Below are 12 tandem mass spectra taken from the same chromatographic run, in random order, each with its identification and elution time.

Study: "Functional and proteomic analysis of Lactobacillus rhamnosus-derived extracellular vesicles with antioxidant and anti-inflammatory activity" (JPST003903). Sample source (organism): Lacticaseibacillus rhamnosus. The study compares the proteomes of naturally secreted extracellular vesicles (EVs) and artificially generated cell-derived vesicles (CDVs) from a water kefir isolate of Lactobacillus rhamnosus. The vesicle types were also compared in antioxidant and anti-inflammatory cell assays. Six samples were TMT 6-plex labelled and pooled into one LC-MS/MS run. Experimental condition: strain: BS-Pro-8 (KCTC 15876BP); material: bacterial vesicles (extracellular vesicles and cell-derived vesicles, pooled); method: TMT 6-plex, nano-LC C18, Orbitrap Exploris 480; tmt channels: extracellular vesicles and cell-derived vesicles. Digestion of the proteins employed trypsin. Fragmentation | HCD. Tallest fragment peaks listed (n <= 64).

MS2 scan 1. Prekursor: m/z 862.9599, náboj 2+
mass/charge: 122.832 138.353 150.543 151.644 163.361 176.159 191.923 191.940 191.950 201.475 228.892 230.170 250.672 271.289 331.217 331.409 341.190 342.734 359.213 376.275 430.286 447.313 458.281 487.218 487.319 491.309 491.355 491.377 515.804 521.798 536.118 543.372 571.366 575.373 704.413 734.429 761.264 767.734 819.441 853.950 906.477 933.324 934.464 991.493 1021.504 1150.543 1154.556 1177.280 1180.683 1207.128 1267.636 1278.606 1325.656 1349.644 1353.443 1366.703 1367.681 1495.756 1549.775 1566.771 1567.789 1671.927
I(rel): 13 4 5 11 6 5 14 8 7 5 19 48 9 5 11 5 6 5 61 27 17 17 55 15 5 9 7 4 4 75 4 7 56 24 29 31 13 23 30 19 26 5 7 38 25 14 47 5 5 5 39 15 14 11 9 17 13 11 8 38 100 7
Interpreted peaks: y1 at 376.275; y2 at 447.313; y3 at 575.373; y4 at 704.413; y5 at 819.441; y6 at 934.464; y7 at 991.493; y8 at 1154.556; y9 at 1267.636; y10 at 1366.703; b1 at 359.213; b2 at 458.281; b3 at 571.366; b4 at 734.429; b6 at 906.477; b7 at 1021.504; b8 at 1150.543; b9 at 1278.606; b10 at 1349.644; a1 at 331.217; a2 at 430.286; a3 at 543.372; precursor-H2O++ at 853.950; intact tag at 230.170
ID: (+229.16)-EVLYGDDEQAK(+229.16) (confident)
RT: 74.2 min

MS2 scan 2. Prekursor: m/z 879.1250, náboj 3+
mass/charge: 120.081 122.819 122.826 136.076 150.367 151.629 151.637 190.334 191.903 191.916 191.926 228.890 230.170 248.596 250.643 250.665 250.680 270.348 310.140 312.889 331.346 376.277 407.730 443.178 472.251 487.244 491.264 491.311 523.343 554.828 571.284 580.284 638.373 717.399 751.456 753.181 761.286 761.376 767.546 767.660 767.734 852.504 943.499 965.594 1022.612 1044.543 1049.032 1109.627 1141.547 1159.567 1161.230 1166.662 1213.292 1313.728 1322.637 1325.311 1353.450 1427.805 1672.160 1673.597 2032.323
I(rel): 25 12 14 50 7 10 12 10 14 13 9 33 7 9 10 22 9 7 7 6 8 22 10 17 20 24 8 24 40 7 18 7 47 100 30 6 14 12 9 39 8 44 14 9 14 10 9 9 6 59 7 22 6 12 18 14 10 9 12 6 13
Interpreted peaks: y1 at 376.277; y2 at 523.343; y3 at 638.373; y4 at 751.456; y5 at 852.504; y6 at 965.594; y7 at 1022.612; y9 at 1166.662; y10 at 1313.728; b5 at 717.399; b7 at 943.499; b8 at 1044.543; b9 at 1159.567; b10 at 1322.637; b9-H2O at 1141.547; int. DPET at 443.178; imm F at 120.081; imm Y at 136.076; intact tag at 230.170
ID: (+229.16)-LTTGDPETDYFGSGLTLDFK(+229.16) (confident)
RT: 147.1 min

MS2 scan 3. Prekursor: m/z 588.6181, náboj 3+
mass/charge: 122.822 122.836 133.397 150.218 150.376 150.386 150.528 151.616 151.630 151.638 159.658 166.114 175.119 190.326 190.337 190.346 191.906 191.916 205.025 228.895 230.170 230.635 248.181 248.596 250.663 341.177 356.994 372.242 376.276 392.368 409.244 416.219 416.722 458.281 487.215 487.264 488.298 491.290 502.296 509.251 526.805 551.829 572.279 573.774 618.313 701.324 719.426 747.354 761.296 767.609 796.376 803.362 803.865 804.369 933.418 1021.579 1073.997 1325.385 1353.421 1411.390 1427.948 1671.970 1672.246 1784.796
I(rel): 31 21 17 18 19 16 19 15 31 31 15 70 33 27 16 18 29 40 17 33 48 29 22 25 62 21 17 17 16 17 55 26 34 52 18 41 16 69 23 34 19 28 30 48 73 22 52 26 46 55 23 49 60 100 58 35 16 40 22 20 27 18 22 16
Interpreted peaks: y1 at 175.119; y2++ at 166.114; y3++ at 230.635; y6++ at 416.219; y8++ at 509.251; y9++ at 573.774; b2 at 372.242; b4 at 618.313; b5 at 747.354; b6 at 804.369; b7 at 933.418; y4-NH3 at 572.279; y5-NH3 at 701.324; intact tag at 230.170
ID: (+229.16)-AAMDEGELEEERR (confident)
RT: 48.8 min

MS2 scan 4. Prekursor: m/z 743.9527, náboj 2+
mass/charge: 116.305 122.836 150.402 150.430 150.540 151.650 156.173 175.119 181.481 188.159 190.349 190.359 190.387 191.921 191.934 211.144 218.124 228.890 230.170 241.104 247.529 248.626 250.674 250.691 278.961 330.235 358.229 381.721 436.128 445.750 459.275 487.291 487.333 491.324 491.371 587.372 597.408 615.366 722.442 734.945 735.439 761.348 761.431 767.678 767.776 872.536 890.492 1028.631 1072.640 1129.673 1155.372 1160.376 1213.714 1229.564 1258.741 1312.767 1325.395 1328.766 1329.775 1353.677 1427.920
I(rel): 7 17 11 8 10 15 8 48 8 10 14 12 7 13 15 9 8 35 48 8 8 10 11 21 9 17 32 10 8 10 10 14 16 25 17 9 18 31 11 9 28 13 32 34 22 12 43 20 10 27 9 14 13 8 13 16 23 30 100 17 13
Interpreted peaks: y1 at 175.119; y5 at 597.408; y7 at 872.536; y9 at 1028.631; y10 at 1129.673; b1 at 358.229; b2 at 459.275; b4 at 615.366; b6 at 890.492; b9 at 1213.714; a1 at 330.235; a4 at 587.372; precursor-H2O++ at 734.945; precursor-NH3++ at 735.439; intact tag at 230.170
ID: (+229.16)-QTGVFQPIIVR (confident)
RT: 107.1 min

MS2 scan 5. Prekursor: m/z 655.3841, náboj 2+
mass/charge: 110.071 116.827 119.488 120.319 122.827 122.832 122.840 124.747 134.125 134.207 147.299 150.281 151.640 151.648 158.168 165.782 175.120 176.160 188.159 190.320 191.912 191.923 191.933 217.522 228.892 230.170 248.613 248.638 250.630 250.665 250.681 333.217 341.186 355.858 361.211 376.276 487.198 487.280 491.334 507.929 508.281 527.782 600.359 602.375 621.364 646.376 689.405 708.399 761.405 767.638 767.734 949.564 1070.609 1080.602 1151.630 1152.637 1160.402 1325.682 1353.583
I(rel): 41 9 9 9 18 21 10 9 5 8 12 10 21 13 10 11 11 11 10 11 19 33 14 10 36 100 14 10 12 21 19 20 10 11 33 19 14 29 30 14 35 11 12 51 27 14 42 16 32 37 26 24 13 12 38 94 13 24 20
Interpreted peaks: y1 at 376.276; y3 at 602.375; y4 at 689.405; y6 at 949.564; b1 at 361.211; b2 at 508.281; b3 at 621.364; b4 at 708.399; a1 at 333.217; precursor-H2O++ at 646.376; intact tag at 230.170
ID: (+229.16)-MFLSPEK(+229.16) (probable)
RT: 103.1 min

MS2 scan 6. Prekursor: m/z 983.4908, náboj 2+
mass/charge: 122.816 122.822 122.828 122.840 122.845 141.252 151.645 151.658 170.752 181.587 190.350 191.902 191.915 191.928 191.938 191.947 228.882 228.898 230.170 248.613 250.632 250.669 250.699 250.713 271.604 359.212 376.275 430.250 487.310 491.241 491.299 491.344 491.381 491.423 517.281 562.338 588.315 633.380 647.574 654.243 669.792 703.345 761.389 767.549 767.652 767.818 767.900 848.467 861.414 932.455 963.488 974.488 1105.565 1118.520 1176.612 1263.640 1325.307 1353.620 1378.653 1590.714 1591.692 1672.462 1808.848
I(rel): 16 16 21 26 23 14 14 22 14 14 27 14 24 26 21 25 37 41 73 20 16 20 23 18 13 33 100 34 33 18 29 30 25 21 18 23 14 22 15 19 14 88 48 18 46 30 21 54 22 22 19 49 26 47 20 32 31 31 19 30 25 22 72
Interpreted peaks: y1 at 376.275; y2 at 491.299; y3 at 562.338; y4 at 633.380; y6 at 848.467; y7 at 963.488; y9 at 1105.565; y10 at 1176.612; y11 at 1263.640; y12 at 1378.653; b1 at 359.212; b2 at 430.250; b3 at 517.281; b4 at 588.315; b5 at 703.345; b7 at 861.414; b8 at 932.455; b10 at 1118.520; b15 at 1590.714; precursor-H2O++ at 974.488; intact tag at 230.170
ID: (+229.16)-EASADSAAADSQAADK(+229.16) (confident)
RT: 43.4 min

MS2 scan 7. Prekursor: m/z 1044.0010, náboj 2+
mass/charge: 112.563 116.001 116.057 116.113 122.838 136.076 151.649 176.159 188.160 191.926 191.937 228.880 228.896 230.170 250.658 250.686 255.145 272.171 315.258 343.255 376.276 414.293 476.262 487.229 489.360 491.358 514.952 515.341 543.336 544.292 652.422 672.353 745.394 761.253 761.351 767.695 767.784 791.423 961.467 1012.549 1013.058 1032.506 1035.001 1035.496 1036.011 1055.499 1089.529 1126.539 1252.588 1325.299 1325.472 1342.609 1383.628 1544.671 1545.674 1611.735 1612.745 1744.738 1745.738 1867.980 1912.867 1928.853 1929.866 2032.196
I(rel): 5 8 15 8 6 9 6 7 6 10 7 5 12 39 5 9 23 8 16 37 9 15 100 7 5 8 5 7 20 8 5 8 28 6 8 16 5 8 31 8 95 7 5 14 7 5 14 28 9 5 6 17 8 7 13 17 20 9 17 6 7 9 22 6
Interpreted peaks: y2 at 272.171; y4 at 476.262; y9 at 1055.499; y10 at 1126.539; y12 at 1342.609; y14 at 1544.671; y16 at 1744.738; b1 at 343.255; b2 at 414.293; b3 at 543.336; b5 at 745.394; b7 at 961.467; b8 at 1032.506; b9 at 1089.529; b10 at 1252.588; b11 at 1383.628; b13 at 1611.735; b16 at 1912.867; y2-NH3 at 255.145; a1 at 315.258; a3 at 515.341; precursor-H2O++ at 1035.001; precursor-NH3++ at 1035.496; imm Y at 136.076; intact tag at 230.170; y14 iso1 at 1545.674; b13 iso1 at 1612.745; y16 iso1 at 1745.738
ID: (+229.16)-LAESDTDAGYMLDGFPR (confident)
RT: 129.3 min

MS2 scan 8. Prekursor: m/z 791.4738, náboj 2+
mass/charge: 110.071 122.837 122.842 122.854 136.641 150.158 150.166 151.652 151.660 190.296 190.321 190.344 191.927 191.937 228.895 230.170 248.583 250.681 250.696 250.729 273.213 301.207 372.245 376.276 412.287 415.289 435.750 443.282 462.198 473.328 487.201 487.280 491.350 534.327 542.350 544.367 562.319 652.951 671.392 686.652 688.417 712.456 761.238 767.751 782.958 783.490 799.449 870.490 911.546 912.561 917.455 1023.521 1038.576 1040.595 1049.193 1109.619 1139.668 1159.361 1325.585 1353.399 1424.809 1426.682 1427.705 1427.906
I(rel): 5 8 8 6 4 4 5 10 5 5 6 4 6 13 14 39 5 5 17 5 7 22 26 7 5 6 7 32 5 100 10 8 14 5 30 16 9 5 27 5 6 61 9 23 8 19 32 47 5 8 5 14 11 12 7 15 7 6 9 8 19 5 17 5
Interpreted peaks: y1 at 376.276; y2 at 473.328; y3 at 544.367; y5 at 712.456; y6 at 783.490; y7 at 911.546; y8 at 1040.595; y9 at 1139.668; b1 at 301.207; b2 at 372.245; b3 at 443.282; b4 at 542.350; b5 at 671.392; b6 at 799.449; b7 at 870.490; b9 at 1038.576; b10 at 1109.619; a1 at 273.213; a3 at 415.289; precursor-NH3++ at 782.958; intact tag at 230.170
ID: (+229.16)-AAAVEQAPAAPK(+229.16) (confident)
RT: 58.8 min

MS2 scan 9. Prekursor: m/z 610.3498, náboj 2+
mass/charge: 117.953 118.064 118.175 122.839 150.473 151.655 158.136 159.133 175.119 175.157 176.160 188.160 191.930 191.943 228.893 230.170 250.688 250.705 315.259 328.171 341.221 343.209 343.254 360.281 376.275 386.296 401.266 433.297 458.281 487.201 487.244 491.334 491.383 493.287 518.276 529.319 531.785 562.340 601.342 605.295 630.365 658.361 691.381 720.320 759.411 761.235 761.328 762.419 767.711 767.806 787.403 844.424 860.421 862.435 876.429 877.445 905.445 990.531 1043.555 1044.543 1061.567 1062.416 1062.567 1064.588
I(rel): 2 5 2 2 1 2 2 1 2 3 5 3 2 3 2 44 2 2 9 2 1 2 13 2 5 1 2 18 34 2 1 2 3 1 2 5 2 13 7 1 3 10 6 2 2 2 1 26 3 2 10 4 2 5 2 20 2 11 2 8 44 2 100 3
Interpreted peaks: y1 at 376.275; y2 at 433.297; y3 at 562.340; y4 at 691.381; y5 at 762.419; y6 at 877.445; b1 at 343.254; b2 at 458.281; b3 at 529.319; b4 at 658.361; b5 at 787.403; b6 at 844.424; y6-NH3 at 860.421; a1 at 315.259; a4 at 630.365; a5 at 759.411; precursor-H2O++ at 601.342; intact tag at 230.170
ID: (+229.16)-LDAEEGK(+229.16) (confident)
RT: 54.5 min

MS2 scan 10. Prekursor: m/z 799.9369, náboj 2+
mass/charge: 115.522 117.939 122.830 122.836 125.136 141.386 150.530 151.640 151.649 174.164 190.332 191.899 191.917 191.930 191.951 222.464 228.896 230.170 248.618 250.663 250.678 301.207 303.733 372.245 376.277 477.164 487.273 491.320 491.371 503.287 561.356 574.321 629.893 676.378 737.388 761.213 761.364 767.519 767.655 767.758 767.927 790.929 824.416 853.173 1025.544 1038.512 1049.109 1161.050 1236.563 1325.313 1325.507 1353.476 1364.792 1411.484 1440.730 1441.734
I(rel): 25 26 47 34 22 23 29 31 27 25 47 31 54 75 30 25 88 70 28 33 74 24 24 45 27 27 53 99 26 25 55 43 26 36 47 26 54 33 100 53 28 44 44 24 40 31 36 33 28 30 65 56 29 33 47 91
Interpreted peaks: y1 at 376.277; y4 at 561.356; y5 at 676.378; y8 at 1025.544; b1 at 301.207; b2 at 372.245; b3 at 503.287; b4 at 574.321; b5 at 737.388; b6 at 824.416; b8 at 1038.512; precursor-H2O++ at 790.929; intact tag at 230.170
ID: (+229.16)-AAMAYSVDAGGK(+229.16) (confident)
RT: 77.9 min

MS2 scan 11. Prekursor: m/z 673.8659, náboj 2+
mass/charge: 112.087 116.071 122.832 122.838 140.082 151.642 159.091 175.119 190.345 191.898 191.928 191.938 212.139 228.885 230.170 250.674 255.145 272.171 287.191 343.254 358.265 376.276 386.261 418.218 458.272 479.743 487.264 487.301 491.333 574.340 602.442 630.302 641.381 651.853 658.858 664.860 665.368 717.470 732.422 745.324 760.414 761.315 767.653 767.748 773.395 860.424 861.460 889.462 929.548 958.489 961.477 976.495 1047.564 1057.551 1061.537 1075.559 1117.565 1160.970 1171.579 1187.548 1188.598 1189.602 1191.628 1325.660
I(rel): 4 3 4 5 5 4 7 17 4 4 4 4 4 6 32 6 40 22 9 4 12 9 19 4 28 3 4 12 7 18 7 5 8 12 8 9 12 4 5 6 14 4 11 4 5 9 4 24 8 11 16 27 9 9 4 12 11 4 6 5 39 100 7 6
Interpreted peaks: y1 at 175.119; y2 at 272.171; y4 at 458.272; y6 at 773.395; y7 at 860.424; y8 at 961.477; b1 at 287.191; b2 at 386.261; b3 at 487.301; b4 at 574.340; b5 at 760.414; b6 at 889.462; b7 at 976.495; b8 at 1075.559; y2-NH3 at 255.145; b7-H2O at 958.489; b8-H2O at 1057.551; a2 at 358.265; a5 at 732.422; a8 at 1047.564; precursor-H2O++ at 664.860; imm R-NH3 at 112.087; imm W at 159.091; intact tag at 230.170; precursor-H2O++ iso1 at 665.368
ID: (+229.16)-GVTSWESVPR (confident)
RT: 80.9 min

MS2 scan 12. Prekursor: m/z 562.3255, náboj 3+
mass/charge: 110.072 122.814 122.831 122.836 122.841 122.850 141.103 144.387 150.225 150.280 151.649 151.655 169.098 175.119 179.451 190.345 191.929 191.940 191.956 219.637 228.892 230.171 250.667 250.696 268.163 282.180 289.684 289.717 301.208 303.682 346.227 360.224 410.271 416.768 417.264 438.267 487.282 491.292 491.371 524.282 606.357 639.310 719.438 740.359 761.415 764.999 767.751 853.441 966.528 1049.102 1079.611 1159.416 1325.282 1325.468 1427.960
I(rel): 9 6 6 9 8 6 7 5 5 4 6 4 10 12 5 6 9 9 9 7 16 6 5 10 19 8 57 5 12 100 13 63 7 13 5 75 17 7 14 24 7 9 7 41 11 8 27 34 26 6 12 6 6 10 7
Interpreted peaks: y1 at 175.119; y4 at 524.282; y5 at 639.310; y6 at 740.359; y7 at 853.441; y8 at 966.528; y9 at 1079.611; b1 at 301.208; b2 at 438.267; b2++ at 219.637; b3++ at 268.163; b4 at 606.357; b4++ at 303.682; b5 at 719.438; b5++ at 360.224; b6++ at 416.768; a2 at 410.271; int. PA-CO at 141.103; int. PA at 169.098; int. PAL at 282.180; imm H at 110.072; intact tag at 230.171
ID: (+229.16)-AHPALLLTDTTFR (confident)
RT: 102.7 min